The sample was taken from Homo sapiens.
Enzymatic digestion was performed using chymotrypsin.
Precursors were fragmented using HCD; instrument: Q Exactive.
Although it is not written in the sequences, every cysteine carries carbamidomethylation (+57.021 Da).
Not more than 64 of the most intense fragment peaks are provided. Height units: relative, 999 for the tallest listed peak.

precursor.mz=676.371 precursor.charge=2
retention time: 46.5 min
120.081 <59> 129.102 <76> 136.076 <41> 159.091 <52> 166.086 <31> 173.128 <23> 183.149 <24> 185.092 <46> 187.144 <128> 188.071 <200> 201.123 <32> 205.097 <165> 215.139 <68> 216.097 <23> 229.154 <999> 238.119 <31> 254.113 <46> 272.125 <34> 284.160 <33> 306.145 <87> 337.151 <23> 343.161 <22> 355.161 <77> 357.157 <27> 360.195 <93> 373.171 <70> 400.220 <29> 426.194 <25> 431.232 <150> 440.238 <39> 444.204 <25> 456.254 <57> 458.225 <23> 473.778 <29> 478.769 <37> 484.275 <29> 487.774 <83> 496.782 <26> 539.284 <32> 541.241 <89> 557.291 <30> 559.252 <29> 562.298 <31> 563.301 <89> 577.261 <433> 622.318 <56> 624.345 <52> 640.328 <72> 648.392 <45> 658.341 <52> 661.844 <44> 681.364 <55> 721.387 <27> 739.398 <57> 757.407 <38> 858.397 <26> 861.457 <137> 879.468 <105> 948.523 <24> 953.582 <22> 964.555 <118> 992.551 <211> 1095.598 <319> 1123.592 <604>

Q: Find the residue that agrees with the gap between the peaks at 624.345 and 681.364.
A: Observed difference: 57.019. Matching residue: glycine (G). Residue mass: 57.021.

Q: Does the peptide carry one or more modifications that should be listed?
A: No modifications to list.

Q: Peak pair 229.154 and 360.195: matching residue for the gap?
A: The observed gap, 131.041, agrees with the residue mass of methionine (M), 131.040.

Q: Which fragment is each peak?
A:
* 229.154 = y2
* 360.195 = y3
* 456.254 = b4
* 624.345 = b6
* 681.364 = b7
* 879.468 = b9
* 440.238 = b9²⁺
* 992.551 = b10
* 496.782 = b10²⁺
* 1123.592 = b11
* 562.298 = b11²⁺
* 861.457 = b9-H2O
* 431.232 = b9-H2O²⁺
* 487.774 = b10-H2O²⁺
* 964.555 = a10
* 1095.598 = a11
* 187.144 = int(TI-CO)
* 215.139 = int(TI)

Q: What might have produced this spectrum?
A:
  RTPTPAGPTIMPL: 0.99